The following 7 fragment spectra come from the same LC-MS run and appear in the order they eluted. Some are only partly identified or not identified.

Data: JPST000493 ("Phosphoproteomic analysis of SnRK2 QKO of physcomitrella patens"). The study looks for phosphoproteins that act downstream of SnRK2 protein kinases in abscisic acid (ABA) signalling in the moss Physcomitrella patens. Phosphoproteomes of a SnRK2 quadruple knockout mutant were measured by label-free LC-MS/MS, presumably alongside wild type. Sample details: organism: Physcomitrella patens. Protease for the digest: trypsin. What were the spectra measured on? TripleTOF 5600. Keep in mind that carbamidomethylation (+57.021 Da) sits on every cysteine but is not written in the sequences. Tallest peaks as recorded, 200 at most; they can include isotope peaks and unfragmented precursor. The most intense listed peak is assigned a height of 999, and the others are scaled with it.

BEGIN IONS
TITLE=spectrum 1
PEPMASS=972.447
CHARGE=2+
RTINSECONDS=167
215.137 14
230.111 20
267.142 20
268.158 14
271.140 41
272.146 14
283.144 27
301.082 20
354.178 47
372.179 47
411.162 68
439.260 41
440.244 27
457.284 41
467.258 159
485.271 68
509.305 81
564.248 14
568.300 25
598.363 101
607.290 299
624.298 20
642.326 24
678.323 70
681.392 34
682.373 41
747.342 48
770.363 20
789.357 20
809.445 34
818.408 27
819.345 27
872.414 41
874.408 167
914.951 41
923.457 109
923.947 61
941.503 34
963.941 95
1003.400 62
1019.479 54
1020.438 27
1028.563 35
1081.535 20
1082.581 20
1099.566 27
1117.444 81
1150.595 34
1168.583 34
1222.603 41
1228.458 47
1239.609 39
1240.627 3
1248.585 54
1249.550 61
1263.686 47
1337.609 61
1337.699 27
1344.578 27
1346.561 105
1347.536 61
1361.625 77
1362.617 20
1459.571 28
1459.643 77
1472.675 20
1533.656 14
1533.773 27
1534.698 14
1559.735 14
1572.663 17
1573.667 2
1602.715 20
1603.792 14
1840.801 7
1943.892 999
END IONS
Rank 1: AAQTIITQNSAS(ph)APVS(ph)PK
Posterior probability: 0.90
Runners-up: AAQTIITQNS(ph)ASAPVS(ph)PK - 0.05
Calculated mass: 1942.8802 Da
Interpreted peaks (first sequence): 411.162 y3, 607.290 y5, 678.323 y6, 1003.400 y9, 1117.444 y10, 1346.561 y12, 1459.643 y13, 271.140 b3, 485.271 b5, 598.363 b6, 941.503 b9, 1099.566 b11, 1337.609 b13, 509.305 y5-98, 747.342 y7-98, 1228.458 y11-17, 1361.625 y13-98, 354.178 b4-18, 467.258 b5-18, 681.392 b7-18, 682.373 b7-17, 809.445 b8-18, 1168.583 b12-98, 1248.585 b12-18, 1249.550 b12-17, 1239.609 b13-98, 923.457 prec-98(2+), 963.941 prec-17(2+), 1943.892 prec, 215.137 int. TI, 272.146 b3 iso1, 1362.617 y13-98 iso1

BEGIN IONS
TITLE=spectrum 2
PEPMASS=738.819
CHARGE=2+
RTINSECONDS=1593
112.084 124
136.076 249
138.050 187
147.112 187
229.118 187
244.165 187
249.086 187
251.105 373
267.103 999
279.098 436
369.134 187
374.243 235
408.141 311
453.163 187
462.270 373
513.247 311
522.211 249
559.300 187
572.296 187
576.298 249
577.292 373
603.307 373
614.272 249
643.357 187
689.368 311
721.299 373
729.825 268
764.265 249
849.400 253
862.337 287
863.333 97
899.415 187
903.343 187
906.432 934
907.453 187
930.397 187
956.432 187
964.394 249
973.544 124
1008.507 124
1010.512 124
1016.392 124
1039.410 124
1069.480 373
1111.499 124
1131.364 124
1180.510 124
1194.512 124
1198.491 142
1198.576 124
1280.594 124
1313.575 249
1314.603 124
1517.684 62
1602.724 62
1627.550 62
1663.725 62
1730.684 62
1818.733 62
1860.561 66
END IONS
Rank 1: YDEYGCLSDLNK
Posterior probability: 0.99
Calculated mass: 1475.6239 Da
Interpreted peaks: 147.112 y1, 374.243 y3, 576.298 y5, 849.400 y7, 906.432 y8, 1069.480 y9, 1313.575 y11, 279.098 b2, 408.141 b3, 1180.510 y10-18, 1198.491 b10-18, 251.105 a2, 729.825 prec-18(2+), 136.076 immonium Y

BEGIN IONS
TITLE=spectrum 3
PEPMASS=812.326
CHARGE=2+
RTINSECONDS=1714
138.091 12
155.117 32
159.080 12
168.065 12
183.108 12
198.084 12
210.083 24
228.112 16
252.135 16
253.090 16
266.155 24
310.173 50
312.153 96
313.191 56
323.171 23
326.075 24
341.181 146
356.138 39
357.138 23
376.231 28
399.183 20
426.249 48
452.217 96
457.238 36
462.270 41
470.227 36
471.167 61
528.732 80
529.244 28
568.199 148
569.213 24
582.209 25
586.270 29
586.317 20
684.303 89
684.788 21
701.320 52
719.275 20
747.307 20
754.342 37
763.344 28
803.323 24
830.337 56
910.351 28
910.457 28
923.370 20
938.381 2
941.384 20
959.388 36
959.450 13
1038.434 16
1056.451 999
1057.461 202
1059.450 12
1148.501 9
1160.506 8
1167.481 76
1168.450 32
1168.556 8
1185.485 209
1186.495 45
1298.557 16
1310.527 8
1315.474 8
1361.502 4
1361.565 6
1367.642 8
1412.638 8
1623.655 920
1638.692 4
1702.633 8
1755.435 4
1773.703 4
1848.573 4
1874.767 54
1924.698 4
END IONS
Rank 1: ASS(ph)IEPEEDEFYK
Posterior probability: 0.90
Runners-up: AS(ph)SIEPEEDEFYK - 0.05
Calculated mass: 1622.6389 Da
Interpreted peaks (first sequence): 310.173 y2, 457.238 y3, 701.320 y5, 830.337 y6, 959.388 y7, 1056.451 y8, 528.732 y8(2+), 1185.485 y9, 1298.557 y10, 326.075 b3, 568.199 b5, 941.384 y7-18, 1038.434 y8-18, 1167.481 y9-18, 1168.450 y9-17, 684.303 y11-98(2+), 341.181 b4-98, 470.227 b5-98, 763.344 prec-98(2+), 803.323 prec-18(2+), 471.167 int. PEED, 1057.461 y8 iso1, 1186.495 y9 iso1

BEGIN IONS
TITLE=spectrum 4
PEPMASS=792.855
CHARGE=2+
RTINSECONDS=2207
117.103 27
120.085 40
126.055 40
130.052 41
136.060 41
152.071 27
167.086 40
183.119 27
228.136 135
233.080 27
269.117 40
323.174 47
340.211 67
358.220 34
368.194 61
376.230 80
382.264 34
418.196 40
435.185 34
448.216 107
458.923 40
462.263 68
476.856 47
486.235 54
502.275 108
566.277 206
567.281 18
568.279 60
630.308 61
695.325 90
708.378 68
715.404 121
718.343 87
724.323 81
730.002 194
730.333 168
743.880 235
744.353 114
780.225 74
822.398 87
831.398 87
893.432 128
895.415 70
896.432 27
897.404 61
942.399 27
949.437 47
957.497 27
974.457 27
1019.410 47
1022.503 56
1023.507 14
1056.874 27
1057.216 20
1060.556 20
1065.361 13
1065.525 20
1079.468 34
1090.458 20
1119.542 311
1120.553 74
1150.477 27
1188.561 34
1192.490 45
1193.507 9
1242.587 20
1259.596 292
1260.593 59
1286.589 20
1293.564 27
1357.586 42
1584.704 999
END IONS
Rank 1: VQAS(ph)PEANFLSGER
Posterior probability: 0.99
Calculated mass: 1583.6981 Da
Interpreted peaks: 448.216 y4, 708.378 y6, 822.398 y7, 893.432 y8, 1022.503 y9, 1119.542 y10, 1357.586 y12, 228.136 b2, 1188.561 y11-98, 1259.596 y12-98, 630.308 y12-98(2+), 368.194 b4-98, 743.880 prec-98(2+), 1584.704 prec, 1023.507 y9 iso1, 1120.553 y10 iso1, 1260.593 y12-98 iso1

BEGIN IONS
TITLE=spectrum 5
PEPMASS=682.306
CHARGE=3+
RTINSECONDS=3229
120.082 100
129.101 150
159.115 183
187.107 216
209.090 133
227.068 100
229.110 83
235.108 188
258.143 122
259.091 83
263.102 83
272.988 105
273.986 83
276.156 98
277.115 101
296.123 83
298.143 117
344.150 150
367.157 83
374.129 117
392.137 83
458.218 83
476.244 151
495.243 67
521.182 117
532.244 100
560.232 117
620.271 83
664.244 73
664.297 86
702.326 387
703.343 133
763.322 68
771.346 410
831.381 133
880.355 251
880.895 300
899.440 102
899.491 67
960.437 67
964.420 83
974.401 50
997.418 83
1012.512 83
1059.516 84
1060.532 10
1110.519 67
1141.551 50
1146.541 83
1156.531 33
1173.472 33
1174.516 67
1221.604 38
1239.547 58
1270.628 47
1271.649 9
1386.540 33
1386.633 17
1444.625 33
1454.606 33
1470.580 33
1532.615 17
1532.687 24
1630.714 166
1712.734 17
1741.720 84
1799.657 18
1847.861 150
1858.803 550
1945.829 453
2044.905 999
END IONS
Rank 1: VSVEDFEELKS(ph)PEAEEK
Posterior probability: 0.99
Calculated mass: 2043.8926 Da
Interpreted peaks: 276.156 y2, 476.244 y4, 702.326 y6, 997.418 y8, 1110.519 y9, 1239.547 y10, 620.271 y10(2+), 1630.714 y13, 880.355 y14(2+), 1858.803 y15, 1945.829 y16, 187.107 b2, 129.101 y1-18, 258.143 y2-18, 458.218 y4-18, 771.346 y7-98, 899.440 y8-98, 1012.512 y9-98, 1141.551 y10-98, 1270.628 y11-98, 1532.687 y13-98, 1741.720 y14-18, 831.381 y14-98(2+), 1847.861 y16-98, 964.420 y16-18(2+), 159.115 a2, 2044.905 prec, 235.108 int. DF-28, 259.091 int. EE, 263.102 int. DF, 120.082 immonium F

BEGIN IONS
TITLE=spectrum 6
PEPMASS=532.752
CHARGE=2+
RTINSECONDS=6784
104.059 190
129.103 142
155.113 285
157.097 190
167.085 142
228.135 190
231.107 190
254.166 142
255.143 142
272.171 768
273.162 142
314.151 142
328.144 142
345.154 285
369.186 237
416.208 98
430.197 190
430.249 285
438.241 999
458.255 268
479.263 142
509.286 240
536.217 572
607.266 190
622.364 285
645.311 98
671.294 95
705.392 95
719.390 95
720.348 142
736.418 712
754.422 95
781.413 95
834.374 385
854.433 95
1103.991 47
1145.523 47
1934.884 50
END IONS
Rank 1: VMNLAPS(ph)PR
Posterior probability: 0.99
Calculated mass: 1063.4886 Da
Interpreted peaks: 272.171 y2, 536.217 y4, 607.266 y5, 720.348 y6, 834.374 y7, 345.154 b3, 255.143 y2-17, 438.241 y4-98, 509.286 y5-98, 622.364 y6-98, 736.418 y7-98, 228.135 int. NL

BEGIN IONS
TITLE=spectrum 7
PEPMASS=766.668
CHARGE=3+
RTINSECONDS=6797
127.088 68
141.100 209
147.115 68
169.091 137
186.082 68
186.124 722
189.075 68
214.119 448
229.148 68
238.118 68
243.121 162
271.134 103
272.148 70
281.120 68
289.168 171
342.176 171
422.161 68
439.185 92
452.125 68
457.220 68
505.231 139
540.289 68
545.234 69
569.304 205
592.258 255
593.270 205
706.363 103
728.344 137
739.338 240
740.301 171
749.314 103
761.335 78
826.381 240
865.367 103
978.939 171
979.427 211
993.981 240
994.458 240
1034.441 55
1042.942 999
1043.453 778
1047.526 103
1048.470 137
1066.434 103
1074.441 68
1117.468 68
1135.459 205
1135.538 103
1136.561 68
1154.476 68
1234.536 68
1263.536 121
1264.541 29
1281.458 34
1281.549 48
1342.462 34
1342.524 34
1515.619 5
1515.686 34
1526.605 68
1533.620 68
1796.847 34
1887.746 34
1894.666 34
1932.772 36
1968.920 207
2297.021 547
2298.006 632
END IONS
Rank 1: NVGANIVNHQSS(ph)GNSFSSENR
Posterior probability: 0.50
Runners-up: NVGANIVNHQS(ph)SGNSFSSENR - 0.25; NVGANIVNHQSSGNS(ph)FSSENR - 0.25
Interpreted peaks (first sequence): 505.231 y4, 592.258 y5, 739.338 y6, 826.381 y7, 865.367 y15(2+), 1042.942 y19(2+), 214.119 b2, 342.176 b4, 569.304 b6, 1047.526 b10, 979.427 y9-18, 1066.434 y10-98, 1281.549 y12-98, 1034.441 y19-17(2+), 439.185 b5-17, 186.124 a2